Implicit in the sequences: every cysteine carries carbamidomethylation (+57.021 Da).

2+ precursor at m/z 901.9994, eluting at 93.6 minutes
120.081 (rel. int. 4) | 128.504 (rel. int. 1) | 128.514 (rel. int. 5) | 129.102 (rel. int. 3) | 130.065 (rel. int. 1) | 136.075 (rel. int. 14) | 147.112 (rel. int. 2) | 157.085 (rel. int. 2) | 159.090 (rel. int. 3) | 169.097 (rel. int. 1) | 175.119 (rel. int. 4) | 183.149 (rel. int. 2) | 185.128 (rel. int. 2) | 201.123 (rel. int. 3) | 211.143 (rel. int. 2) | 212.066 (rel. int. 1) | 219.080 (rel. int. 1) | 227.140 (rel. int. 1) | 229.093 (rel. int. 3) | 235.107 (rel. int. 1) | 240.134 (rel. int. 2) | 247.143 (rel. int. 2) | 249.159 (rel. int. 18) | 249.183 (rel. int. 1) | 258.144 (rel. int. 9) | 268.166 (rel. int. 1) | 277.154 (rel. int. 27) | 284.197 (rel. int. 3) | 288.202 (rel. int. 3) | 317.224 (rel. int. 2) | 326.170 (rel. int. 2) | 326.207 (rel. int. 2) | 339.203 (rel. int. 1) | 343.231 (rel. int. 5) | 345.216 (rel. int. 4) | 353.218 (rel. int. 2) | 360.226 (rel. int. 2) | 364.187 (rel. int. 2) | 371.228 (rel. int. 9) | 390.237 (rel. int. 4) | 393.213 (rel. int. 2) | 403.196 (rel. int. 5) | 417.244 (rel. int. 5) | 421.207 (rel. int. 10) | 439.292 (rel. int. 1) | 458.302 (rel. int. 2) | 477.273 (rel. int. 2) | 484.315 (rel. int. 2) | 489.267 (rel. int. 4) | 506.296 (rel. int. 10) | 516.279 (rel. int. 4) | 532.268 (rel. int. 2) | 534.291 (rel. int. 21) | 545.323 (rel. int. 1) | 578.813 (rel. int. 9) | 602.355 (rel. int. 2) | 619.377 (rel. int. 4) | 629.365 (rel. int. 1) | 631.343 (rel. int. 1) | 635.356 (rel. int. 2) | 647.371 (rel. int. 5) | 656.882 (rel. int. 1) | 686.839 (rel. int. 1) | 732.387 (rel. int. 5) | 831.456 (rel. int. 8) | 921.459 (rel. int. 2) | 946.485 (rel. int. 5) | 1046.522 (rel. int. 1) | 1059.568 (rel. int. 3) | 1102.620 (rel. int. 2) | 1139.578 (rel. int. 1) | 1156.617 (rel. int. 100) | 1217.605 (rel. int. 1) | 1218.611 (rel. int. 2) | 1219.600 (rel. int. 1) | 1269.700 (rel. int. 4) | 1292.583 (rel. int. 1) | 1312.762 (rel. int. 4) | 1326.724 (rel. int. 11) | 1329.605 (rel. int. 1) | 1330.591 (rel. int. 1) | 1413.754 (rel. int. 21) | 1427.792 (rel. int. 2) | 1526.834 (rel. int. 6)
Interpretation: IYISGLPLDVTVDELR
Match probability: 99%
Theoretical neutral mass: 1801.9826 Da
Explained intensity: 77%
Cleavages seen: 14 of 15
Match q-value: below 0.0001
Precursor neutral mass: 1801.984 Da
Identified fragments: 136.08 imm(Y), 175.12 y1, 183.15 int(LP-CO), 201.12 int(IS), 211.14 int(LP), 240.13 int(ISG-H2O), 249.16 a2, 258.14 int(ISG), 268.17 int(GLP), 277.15 b2, 288.20 y2, 326.17 int(PLD), 364.19 int(YIS), 371.23 int(ISGL), 390.24 b3, 417.24 y3, 421.21 int(YISG), 477.27 b4, 506.30 a5, 516.28 b5-H2O, 532.27 y4, 534.29 b5, 578.81 y10++, 619.38 a6, 629.37 b6-H2O, 631.34 y5, 635.36 y11++, 647.37 b6, 732.39 y6, 831.46 y7, 946.49 y8, 1059.57 y9, 1156.62 y10, 1269.70 y11, 1326.72 y12, 1413.75 y13, 1526.83 y14

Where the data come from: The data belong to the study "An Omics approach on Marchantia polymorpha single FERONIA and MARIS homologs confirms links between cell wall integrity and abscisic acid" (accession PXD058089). This sample is of Marchantia polymorpha origin. Recorded for this sample: run type: fraction series; material: thallus with rhizoids; pooled conditions: Tak-1, Tak-2, Mpfer-1, Mpmri-1; extract: strong cation exchange fractionation; fraction: SCX fraction 8. Enzyme used for proteolysis: trypsin. The mass spectrometer used was Q Exactive Plus, with HCD as the fragmentation method.